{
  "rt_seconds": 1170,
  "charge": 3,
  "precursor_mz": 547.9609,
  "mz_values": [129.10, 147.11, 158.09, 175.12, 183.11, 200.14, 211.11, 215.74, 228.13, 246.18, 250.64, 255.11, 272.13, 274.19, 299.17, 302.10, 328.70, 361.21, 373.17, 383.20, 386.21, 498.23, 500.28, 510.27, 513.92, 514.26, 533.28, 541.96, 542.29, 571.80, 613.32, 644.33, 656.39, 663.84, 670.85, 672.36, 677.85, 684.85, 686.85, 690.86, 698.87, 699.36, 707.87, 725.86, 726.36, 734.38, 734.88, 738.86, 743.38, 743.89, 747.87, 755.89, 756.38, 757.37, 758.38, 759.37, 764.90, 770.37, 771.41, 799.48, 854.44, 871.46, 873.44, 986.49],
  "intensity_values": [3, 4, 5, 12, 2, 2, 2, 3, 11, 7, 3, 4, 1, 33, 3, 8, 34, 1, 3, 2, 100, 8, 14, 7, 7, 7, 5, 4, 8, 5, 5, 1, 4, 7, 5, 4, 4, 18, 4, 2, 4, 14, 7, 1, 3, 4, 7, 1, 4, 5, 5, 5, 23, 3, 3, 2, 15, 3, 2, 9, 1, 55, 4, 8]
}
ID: INATTVRDDRPEVR [99%]
Modifications: none; Molecular formula: C67H116N24O24; Calculated monoisotopic mass: 1640.8594 Da; Mass error: +0.9 ppm; Explained intensity: 78%; Cleavages seen: 8 of 13; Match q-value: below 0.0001; Protein match: Large ribosomal subunit protein uL30 (rpmD, Q0RRQ3); Observed mass: 1640.861 Da; Order not shown by the fragments: T4-D8, P11-E12
Fragment matches: 175.12 -> y1, 274.19 -> y2, 500.28 -> y4, 250.64 -> y4++, 656.39 -> y5, 328.70 -> y5++, 771.41 -> y6, 386.21 -> y6++, 672.36 -> y11++, 707.87 -> y12++, 764.90 -> y13++, 510.27 -> y13+++, 228.13 -> b2, 299.17 -> b3, 871.46 -> b8, 986.49 -> b9, 571.80 -> b10++, 684.85 -> b12++, 734.38 -> b13++, 158.09 -> y1-NH3, 613.32 -> y10-NH3++, 663.84 -> y11-NH3++, 698.87 -> y12-H2O++, 699.36 -> y12-NH3++, 755.89 -> y13-H2O++, 756.38 -> y13-NH3++, 211.11 -> b2-NH3, 854.44 -> b8-NH3, 725.86 -> b13-NH3++, 200.14 -> a2, 541.96 -> prec-H2O+++, 542.29 -> prec-NH3+++, 272.13 -> int RD, 498.23 -> int DRPE

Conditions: Organism: Frankia alni ACN14a. The sample: strain: ACN14a. The digesting enzyme was trypsin. Acquisition instrument: Q Exactive.